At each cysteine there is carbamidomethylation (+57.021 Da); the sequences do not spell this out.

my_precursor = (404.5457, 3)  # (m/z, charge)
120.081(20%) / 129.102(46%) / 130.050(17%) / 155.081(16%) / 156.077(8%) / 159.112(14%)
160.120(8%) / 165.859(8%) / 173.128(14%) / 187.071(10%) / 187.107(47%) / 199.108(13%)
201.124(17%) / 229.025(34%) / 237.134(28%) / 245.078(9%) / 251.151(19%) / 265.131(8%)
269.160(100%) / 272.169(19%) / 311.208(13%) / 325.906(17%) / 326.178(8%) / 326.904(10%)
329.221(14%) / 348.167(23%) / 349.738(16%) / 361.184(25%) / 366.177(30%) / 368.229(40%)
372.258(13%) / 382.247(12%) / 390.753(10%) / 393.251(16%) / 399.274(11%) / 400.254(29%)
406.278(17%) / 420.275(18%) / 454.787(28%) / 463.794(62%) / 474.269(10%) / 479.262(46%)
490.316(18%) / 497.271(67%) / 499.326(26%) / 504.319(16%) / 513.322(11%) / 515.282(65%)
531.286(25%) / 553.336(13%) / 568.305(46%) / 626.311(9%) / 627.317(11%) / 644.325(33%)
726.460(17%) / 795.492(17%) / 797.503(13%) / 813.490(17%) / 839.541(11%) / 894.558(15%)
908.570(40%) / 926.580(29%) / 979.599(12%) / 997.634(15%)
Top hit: KSLADEAEVHL 99%
Elemental formula: C52H86N14O19
Monoisotopic mass: 1210.6194 Da
Precursor mass error: -3.4 ppm
Cleavages seen: 7 of 10
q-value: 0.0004
Source protein: Growth arrest-specific protein 7 (GAS7, O60861)
Position in protein: 280-290
Order not shown by the fragments: K1-L3, H10-L11
Assigned peaks: 269.16 y2, 497.27 y4, 515.28 b5, 568.31 y5, 479.26 y4-H2O, 368.23 y3, 644.33 b6, 366.18 EVH internal, 400.25 b4, 348.17 EVH-H2O internal, 251.15 y2-H2O, 329.22 b3, 199.11 b2-NH3, 372.26 a4, 311.21 b3-H2O, 382.25 b4-H2O, 626.31 b6-H2O

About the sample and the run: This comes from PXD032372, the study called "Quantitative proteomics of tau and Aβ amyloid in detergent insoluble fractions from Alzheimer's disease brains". The sample was prepared from Homo sapiens. Sample details: material: frontal cortex; clinical group: Alzheimer's disease. Enzymatic digestion was performed using Lys-N. Data were collected with HCD fragmentation on Orbitrap Eclipse.